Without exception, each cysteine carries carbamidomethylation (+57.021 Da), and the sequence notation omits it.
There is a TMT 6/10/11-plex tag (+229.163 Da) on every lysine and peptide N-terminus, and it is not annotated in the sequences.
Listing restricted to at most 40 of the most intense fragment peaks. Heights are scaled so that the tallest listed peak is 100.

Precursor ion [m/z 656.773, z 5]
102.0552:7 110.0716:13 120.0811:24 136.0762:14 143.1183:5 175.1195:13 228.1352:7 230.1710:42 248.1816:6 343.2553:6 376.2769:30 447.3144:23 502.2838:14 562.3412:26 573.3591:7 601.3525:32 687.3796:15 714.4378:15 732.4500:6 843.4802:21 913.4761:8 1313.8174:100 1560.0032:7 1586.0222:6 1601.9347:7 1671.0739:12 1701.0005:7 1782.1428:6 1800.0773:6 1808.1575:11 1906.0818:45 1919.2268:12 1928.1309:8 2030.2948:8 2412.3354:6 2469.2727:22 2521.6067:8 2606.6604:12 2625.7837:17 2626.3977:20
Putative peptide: SGQVLEVSGSKAVVQVFEGTSGIDAK - probable
Mods: only the fixed ones
Monoisotopic mass: 3278.8331 Da
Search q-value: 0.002
Protein's organism: Homo sapiens
Neutral mass: 3278.829 Da
Matched peaks: whole tag (230.17); b4 (601.35); y1 (376.28); y3 (562.34); Imm-F (120.08); y2 (447.31); b6 (843.48); b5 (714.44); b3 (502.28); b15 (1928.13); a4 (573.36); b12 (1601.93); b13 (1701.00); Imm-E (102.06); b14 (1800.08); y5 (732.45)

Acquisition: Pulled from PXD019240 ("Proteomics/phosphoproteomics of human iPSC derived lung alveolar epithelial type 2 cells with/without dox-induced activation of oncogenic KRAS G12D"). Biological source: Homo sapiens. Recorded for this sample: strain: iPSC line with NKX2-1 GFP and SFTPC tdTomato reporters; material: iPSC-derived alveolar epithelial type 2 cells; genotype: doxycycline-inducible KRAS G12D in AAVS1; extract: whole proteome; tmt mix: doxycycline vs vehicle. Proteolysis: trypsin. The instrument was Q Exactive HF-X. Peaks come from MaxQuant's processed lists, in which most multiply charged fragments are given as 1+.